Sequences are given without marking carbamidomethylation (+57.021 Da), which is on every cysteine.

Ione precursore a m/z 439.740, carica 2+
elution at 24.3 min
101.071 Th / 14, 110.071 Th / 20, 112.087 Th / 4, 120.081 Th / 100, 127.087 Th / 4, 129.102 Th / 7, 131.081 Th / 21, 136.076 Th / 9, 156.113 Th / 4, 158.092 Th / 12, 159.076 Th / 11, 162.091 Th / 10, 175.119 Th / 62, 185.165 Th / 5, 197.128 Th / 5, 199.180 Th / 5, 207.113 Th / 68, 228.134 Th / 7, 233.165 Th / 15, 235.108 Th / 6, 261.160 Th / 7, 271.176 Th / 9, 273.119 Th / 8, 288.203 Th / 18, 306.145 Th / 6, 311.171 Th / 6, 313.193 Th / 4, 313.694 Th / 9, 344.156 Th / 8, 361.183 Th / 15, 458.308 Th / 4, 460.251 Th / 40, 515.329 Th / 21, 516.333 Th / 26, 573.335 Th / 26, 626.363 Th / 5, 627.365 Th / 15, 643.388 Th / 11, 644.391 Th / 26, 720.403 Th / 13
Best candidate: SAFLVADR
How sure: 0.99
Elemental formula: C39H63N11O12
Calculated monoisotopic mass: 877.4658 Da
Intensity explained: 52%
Taxon: Scylla paramamosain
Precursor neutral mass: 877.465 Da
Cleavage: one end was not made by the enzyme
Stretches of unproven order: S1-A2, A6-D7
Interpreted peaks: {"112.087": "immonium R-NH3", "120.081": "immonium F", "131.081": "a2", "158.092": "y1-NH3", "159.076": "b2", "175.119": "y1", "233.165": "internal-FL-CO", "261.160": "internal-FL", "273.119": "y2-NH3", "306.145": "b3", "344.156": "y3-NH3", "361.183": "y3", "460.251": "y4", "573.335": "y5", "720.403": "y6"}

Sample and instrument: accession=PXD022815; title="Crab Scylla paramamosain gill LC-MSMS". Species sampled: Scylla paramamosain. For digestion, trypsin was used. The measurements used Orbitrap Fusion Lumos as the mass spectrometer and HCD for fragmentation.